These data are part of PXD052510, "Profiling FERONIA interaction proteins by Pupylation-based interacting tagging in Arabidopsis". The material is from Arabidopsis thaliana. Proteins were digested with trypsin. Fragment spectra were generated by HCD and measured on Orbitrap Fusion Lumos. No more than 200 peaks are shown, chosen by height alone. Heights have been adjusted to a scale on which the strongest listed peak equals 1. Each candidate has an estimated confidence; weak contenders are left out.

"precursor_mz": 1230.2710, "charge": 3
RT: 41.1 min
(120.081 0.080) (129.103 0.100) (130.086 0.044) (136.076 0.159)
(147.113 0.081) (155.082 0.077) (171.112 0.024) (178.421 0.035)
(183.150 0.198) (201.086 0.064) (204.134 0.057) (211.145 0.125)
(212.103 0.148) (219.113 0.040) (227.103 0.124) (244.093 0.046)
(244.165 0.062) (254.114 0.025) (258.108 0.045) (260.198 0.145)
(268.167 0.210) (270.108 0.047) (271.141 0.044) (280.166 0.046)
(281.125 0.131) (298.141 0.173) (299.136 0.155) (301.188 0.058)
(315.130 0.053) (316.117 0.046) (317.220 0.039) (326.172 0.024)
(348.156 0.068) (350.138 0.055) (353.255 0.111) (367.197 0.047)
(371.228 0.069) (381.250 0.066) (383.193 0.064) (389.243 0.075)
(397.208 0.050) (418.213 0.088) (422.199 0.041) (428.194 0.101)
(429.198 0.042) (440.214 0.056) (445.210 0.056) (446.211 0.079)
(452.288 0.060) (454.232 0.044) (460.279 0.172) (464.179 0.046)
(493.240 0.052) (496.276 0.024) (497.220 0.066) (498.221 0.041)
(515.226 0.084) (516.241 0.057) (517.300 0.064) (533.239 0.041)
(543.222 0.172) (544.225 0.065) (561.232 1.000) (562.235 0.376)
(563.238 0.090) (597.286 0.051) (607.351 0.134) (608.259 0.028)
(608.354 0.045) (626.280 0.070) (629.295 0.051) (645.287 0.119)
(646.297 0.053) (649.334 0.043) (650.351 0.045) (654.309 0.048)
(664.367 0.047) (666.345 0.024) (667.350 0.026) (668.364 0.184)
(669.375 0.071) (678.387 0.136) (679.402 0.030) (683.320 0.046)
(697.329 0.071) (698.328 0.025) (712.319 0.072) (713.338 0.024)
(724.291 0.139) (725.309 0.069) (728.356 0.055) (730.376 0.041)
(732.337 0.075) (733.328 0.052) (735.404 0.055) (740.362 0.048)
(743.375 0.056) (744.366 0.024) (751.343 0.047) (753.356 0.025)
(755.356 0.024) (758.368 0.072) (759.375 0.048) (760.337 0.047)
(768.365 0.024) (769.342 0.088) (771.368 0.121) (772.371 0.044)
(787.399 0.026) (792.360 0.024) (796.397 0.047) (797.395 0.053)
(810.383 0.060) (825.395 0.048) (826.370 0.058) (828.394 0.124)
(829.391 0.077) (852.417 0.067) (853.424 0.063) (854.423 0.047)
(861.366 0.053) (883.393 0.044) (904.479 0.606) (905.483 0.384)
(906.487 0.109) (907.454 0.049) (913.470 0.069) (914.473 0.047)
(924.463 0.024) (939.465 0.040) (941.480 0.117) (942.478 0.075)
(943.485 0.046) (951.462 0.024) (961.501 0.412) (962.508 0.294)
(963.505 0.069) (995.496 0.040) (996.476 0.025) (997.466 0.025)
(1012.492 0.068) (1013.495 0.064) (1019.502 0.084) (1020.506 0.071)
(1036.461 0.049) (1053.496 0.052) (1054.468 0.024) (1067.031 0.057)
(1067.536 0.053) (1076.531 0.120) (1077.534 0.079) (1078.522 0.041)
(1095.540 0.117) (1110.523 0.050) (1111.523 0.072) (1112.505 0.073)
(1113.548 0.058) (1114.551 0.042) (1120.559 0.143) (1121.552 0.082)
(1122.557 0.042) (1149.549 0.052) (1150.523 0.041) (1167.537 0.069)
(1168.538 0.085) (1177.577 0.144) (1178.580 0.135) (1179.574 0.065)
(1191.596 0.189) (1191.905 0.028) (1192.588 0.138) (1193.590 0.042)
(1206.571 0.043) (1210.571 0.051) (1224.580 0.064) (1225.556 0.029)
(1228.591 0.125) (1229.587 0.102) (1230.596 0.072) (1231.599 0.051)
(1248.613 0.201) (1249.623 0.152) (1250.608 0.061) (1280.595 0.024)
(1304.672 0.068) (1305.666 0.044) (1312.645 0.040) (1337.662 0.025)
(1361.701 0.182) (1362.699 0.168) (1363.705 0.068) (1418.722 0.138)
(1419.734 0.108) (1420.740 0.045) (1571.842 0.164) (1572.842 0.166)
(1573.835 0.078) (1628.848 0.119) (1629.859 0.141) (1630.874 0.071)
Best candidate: no reliable match
Observed mass: 3687.791 Da